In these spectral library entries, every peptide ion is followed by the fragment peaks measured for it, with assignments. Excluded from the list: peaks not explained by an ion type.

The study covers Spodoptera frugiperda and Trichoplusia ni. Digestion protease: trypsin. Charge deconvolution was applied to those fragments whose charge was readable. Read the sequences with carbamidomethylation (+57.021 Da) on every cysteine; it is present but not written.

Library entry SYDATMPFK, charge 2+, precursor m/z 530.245
120.081 8 Imm-F
129.102 6 y1-H2O
130.086 4 y1-NH3
136.076 25 Imm-Y
147.113 12 y1
159.076 2 int(DA-CO)
187.071 2 int(DA)
217.133 9 int(PF-CO)
223.108 100 a2
233.094 2 b2-H2O
245.128 9 int(PF)
251.103 10 b2
270.109 7 int(DAT-H2O)
279.097 4 int(YD)
288.119 9 int(DAT)
294.181 9 y2
366.129 5 b3
373.223 3 y3-H2O
376.169 2 int(MPF)
391.234 48 y3
522.274 6 y4
623.323 4 y5
694.358 6 y6
791.372 2 y7-H2O
809.385 16 y7
Reliability: almost certain, 99%

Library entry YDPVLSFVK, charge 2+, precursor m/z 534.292
120.081 77 Imm-F
129.102 25 y1-H2O
130.086 20 y1-NH3
136.076 100 Imm-Y
147.113 29 y1
169.134 62 int(PV-CO)
197.128 35 int(PV)
201.123 8 int(LS)
207.111 14 int(SF-CO)
235.109 7 int(SF)
246.181 14 y2
251.102 32 a2
310.212 12 int(PVL)
330.182 12 int(LSF-H2O)
348.192 9 int(LSF)
393.249 11 y3
397.245 8 int(PVLS)
447.260 5 int(VLSF)
480.283 19 y4
544.313 8 int(PVLSF)
593.365 51 y5
692.433 25 y6
789.488 65 y7
921.474 8 b8
Reliability: almost certain, 99%